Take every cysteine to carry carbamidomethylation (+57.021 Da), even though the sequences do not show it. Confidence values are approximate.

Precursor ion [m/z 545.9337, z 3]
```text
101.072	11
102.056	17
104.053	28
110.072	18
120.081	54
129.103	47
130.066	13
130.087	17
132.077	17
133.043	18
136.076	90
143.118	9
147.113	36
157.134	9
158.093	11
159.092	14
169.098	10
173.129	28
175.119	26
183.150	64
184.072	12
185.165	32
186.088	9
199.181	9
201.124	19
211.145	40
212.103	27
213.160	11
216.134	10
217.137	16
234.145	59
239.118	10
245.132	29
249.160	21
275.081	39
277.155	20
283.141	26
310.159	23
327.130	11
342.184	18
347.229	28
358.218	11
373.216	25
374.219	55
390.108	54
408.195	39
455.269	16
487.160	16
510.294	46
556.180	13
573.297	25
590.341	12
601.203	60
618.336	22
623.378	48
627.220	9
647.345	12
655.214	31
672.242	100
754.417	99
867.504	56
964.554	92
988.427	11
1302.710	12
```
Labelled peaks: 104.053 -> imm(M) | 129.103 -> y1-H2O | 130.087 -> y1-NH3 | 133.043 -> imm(C(cam)) | 136.076 -> imm(Y) | 147.113 -> y1 | 158.093 -> internal NA-CO | 169.098 -> internal AP | 173.129 -> internal IS-CO | 183.150 -> internal PL-CO | 186.088 -> internal NA | 201.124 -> internal IS | 211.145 -> internal PL | 212.103 -> internal PN | 216.134 -> y2-H2O | 217.137 -> internal LM-CO | 234.145 -> y2 | 245.132 -> internal LM | 249.160 -> internal LY-CO | 275.081 -> b2 | 277.155 -> internal LY | 283.141 -> internal PNA | 327.130 -> internal DPN | 342.184 -> internal PLM | 347.229 -> y3 | 358.218 -> internal LML | 390.108 -> b3 | 408.195 -> internal MLY | 455.269 -> internal PLML | 487.160 -> b4 | 510.294 -> y4 | 601.203 -> b5 | 618.336 -> internal PLMLY | 623.378 -> y5 | 655.214 -> b6-NH3 | 672.242 -> b6 | 754.417 -> y6 | 867.504 -> y7 | 964.554 -> y8
Best hit: NCDPNAPLMLYISK
Reliability: near certain, 99%
Modified residues: only the fixed ones
Molecular formula: C71H114N18O22S2
Cleavages seen: 12 of 13
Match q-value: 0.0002
Protein's organism: Trypanosoma brucei
Measured neutral mass: 1634.779 Da

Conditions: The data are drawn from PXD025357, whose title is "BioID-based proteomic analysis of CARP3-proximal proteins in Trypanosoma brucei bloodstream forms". Sample organism: Trypanosoma brucei. Recorded for this sample: material: cells; time: bloodstream form. Proteins were proteolysed with trypsin. What were the spectra measured on? Q Exactive. Charge deconvolution was applied to those fragments whose charge was readable.